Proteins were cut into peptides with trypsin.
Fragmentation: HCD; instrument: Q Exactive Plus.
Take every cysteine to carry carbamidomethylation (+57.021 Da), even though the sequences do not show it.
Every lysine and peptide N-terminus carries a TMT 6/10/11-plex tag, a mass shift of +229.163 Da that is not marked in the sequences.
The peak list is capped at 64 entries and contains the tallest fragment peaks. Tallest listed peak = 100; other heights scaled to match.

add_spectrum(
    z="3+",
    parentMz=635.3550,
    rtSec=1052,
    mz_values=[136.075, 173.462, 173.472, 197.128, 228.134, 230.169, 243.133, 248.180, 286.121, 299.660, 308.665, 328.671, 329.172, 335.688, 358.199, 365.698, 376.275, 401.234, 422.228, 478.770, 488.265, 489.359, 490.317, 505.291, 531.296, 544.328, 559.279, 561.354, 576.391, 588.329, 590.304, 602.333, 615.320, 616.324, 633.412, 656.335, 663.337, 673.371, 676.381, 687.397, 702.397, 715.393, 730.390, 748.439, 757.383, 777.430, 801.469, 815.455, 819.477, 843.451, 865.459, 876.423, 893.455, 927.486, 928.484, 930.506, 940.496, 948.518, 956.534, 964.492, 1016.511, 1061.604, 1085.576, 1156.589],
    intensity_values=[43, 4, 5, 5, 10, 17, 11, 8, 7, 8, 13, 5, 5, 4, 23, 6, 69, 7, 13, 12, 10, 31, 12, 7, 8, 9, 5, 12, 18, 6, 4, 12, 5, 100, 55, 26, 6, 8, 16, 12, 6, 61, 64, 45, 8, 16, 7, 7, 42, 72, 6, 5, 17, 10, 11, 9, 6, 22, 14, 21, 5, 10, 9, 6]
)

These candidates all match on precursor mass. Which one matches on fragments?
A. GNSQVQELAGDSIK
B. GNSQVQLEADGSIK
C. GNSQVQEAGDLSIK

B
In terms of matched b and y ions, the counts are 13 for A, 15 for B and 10 for C.

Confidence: almost certain
Annotated peaks: y1 = 376.275; y2 = 489.359; y3 = 576.391; y4 = 633.412; y5 = 748.439; y6 = 819.477; y7 = 948.518; y8 = 1061.604; b2 = 401.234; b3 = 488.265; b4 = 616.324; b5 = 715.393; b6 = 843.451; b7 = 956.534; b8 = 1085.576; y6-H2O = 801.469; y7-H2O = 930.506; a4 = 588.329; a5 = 687.397; a6 = 815.455; int QV = 228.134; int LE = 243.133; intact tag = 230.169